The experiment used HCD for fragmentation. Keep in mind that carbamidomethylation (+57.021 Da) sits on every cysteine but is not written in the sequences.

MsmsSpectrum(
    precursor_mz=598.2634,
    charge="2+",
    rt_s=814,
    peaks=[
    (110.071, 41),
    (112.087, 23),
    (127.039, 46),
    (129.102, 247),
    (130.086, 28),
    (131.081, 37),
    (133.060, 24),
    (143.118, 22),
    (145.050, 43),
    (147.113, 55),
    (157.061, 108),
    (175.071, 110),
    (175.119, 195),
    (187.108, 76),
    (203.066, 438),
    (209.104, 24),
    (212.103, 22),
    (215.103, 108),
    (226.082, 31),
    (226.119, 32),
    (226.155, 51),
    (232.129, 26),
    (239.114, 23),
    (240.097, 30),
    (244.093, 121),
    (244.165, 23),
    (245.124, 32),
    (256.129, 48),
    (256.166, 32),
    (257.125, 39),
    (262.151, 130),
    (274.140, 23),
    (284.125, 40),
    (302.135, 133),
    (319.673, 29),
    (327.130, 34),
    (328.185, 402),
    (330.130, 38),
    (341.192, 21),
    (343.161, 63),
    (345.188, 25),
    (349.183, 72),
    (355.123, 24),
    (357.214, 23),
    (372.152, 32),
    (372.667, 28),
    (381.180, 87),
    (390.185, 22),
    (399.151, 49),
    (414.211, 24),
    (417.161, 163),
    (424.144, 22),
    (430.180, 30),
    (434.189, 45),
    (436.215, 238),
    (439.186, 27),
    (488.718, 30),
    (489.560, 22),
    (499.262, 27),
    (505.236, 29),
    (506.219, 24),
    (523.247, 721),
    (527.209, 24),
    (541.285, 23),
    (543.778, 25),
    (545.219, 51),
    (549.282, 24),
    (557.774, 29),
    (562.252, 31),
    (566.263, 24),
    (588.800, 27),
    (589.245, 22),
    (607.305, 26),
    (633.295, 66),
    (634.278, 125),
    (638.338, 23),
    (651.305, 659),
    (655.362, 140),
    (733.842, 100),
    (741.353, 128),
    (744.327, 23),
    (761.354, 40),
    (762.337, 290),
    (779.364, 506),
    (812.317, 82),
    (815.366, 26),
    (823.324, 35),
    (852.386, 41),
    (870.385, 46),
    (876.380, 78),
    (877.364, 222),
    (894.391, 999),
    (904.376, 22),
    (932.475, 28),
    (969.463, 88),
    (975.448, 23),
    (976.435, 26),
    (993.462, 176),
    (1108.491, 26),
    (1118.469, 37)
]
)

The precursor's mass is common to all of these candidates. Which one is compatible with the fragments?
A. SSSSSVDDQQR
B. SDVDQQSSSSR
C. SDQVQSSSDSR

Answer B: SDVDQQSSSSR. Number of matched b and y ions: 3 for A, 15 for B and 5 for C.

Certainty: 99%
Ion assignments: [(112.087, "R-17 immonium"), (175.071, "a(2)"), (175.119, "y(1)"), (187.108, "internal DV-28"), (203.066, "b(2)"), (215.103, "internal DV"), (244.093, "internal DQ"), (245.124, "y(2)-17"), (257.125, "internal QQ"), (262.151, "y(2)"), (274.140, "a(3)"), (284.125, "b(3)-18"), (302.135, "b(3)"), (330.130, "internal DVD"), (343.161, "internal VDQ"), (349.183, "y(3)"), (372.152, "internal DQQ"), (381.180, "y(7)-18^2"), (390.185, "y(7)^2"), (399.151, "b(4)-18"), (417.161, "b(4)"), (436.215, "y(4)"), (439.186, "y(8)-17^2"), (488.718, "y(9)-17^2"), (505.236, "y(5)-18"), (506.219, "y(5)-17"), (523.247, "y(5)"), (527.209, "b(5)-18"), (545.219, "b(5)"), (633.295, "y(6)-18"), (634.278, "y(6)-17"), (651.305, "y(6)"), (761.354, "y(7)-18"), (762.337, "y(7)-17"), (779.364, "y(7)"), (876.380, "y(8)-18"), (877.364, "y(8)-17"), (894.391, "y(8)"), (975.448, "y(9)-18"), (976.435, "y(9)-17"), (993.462, "y(9)"), (1108.491, "y(10)")]